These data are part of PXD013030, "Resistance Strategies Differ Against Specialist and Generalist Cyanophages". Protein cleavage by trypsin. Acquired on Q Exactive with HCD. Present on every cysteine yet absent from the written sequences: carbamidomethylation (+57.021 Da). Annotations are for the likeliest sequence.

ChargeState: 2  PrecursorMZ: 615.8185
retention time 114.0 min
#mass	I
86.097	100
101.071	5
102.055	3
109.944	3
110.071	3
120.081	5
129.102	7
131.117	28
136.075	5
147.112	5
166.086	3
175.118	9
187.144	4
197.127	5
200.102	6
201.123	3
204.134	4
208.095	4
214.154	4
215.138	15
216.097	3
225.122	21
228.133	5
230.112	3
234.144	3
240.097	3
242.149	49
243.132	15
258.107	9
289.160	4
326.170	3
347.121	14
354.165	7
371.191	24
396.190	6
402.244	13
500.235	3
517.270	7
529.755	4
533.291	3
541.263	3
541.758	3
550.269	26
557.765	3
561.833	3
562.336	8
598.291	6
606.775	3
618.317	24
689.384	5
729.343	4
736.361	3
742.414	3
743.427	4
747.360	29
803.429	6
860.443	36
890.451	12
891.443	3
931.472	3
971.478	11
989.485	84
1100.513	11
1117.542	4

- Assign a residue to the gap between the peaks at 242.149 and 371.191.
  Observed 129.042, residue mass 129.043, matched to glutamate (E).

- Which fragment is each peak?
  y1 at 175.118 | y2 at 289.160 | y3 at 402.244 | y4 at 517.270 | y5 at 618.317 | y6 at 747.360 | y7 at 860.443 | y8 at 989.485 | y9 at 1117.542 | b2 at 242.149 | b3 at 371.191 | y6-18 at 729.343 | y8-18 at 971.478 | y9-17 at 1100.513 | y9-18^2 at 550.269 | b2-17 at 225.122 | b3-17 at 354.165 | a2 at 214.154 | int. EL-28 at 215.138 | int. LN at 228.133 | int. QE-28 at 230.112 | int. QE-18 at 240.097 | int. EL at 243.132 | int. QE at 258.107 | int. QELE at 500.235 | imm. L/I at 86.097 | imm. Q at 101.071 | imm. E at 102.055

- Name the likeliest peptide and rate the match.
  IQELETDLNR, secure, 99%

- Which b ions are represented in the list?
  b2 and b3.